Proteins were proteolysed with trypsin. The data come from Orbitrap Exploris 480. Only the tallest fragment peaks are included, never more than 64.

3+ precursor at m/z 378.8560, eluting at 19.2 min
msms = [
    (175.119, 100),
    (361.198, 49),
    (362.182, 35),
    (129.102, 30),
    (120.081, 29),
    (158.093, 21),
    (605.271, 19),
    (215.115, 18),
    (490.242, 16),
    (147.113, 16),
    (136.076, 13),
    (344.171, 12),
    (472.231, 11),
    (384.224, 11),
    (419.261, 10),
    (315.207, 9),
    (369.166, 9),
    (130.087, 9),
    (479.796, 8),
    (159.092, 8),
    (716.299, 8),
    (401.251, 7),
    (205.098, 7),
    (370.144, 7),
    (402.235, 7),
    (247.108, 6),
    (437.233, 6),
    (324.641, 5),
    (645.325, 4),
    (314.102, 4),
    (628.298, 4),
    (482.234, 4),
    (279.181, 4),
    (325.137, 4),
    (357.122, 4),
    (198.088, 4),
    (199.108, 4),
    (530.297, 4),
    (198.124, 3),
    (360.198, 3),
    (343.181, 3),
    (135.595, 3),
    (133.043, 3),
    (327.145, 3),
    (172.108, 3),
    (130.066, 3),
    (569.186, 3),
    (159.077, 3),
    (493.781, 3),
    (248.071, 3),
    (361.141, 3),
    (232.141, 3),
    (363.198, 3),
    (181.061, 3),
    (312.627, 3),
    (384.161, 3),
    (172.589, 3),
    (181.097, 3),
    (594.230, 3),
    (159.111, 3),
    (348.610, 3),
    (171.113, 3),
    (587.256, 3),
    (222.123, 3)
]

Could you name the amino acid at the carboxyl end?
R (arginine).

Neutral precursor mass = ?
Taking the proton mass 1.00728 off the m/z and then multiplying by 3 gives 1133.546 Da.

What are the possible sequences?
KSVSQDEWR
Confidence in the match: very high
Other possibilities: -

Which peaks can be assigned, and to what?
y1-NH3 (158.093); immonium W (159.092); y2-NH3++ (172.589); y1 (175.119); b2-H2O (198.124); b2-NH3 (199.108); b3 (315.207); y2-NH3 (344.171); y2 (361.198); b4-H2O (384.224); b4 (402.235); y3-H2O (472.231); y3 (490.242); b5 (530.297); y4-H2O (587.256); y4 (605.271); b6-NH3 (628.298); b6 (645.325); y5-NH3 (716.299)

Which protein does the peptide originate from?
Apolipoprotein Ea (apoea, A0A8C4E134), residues 19 to 27.